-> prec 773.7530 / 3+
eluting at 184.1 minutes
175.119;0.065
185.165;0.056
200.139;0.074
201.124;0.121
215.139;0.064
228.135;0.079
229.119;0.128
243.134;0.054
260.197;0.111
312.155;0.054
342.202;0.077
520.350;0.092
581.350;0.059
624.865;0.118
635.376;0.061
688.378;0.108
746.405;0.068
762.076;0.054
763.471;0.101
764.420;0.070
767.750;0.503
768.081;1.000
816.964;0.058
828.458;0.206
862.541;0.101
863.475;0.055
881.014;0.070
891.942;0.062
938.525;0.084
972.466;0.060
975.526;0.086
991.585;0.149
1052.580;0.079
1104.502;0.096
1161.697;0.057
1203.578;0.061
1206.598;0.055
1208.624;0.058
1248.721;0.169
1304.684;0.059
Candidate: QSDLDKDGLVSGLEVKDIFIK - 0.99
PTMs: none
Elemental formula: C103H171N25O35
Intensity explained: 72%
Bonds covered: 13 of 20
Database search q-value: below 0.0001
Protein's organism: Drosophila melanogaster
Residues whose order the peaks leave open: Q1-S2, D3-L4, D7-L9, G12-L13, I18-F19, I20-K21
Explained peaks: 260.197 y2+, 520.350 y4+, 635.376 y5+, 763.471 y6+, 862.541 y7+, 991.585 y8+, 1161.697 y10+, 581.350 y10++, 1248.721 y11+, 624.865 y11++, 816.964 y15++, 881.014 y16++, 938.525 y17++, 1052.580 y19++, 972.466 b9+, 891.942 b17-NH3++, 767.750 p-H2O+++, 768.081 p-NH3+++, 201.124 int(DL-CO), 215.139 int(LE-CO), 229.119 int(DL), 243.134 int(LE), 342.202 int(LEV)

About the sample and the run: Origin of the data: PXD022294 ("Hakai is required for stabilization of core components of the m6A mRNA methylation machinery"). The sample originates from Drosophila melanogaster. Conditions of this sample: strain: S2R+; material: cells; genotype: control knockdown (lacZ dsRNA). enzyme=trypsin. Fragmentation: HCD; instrument: Q Exactive Plus.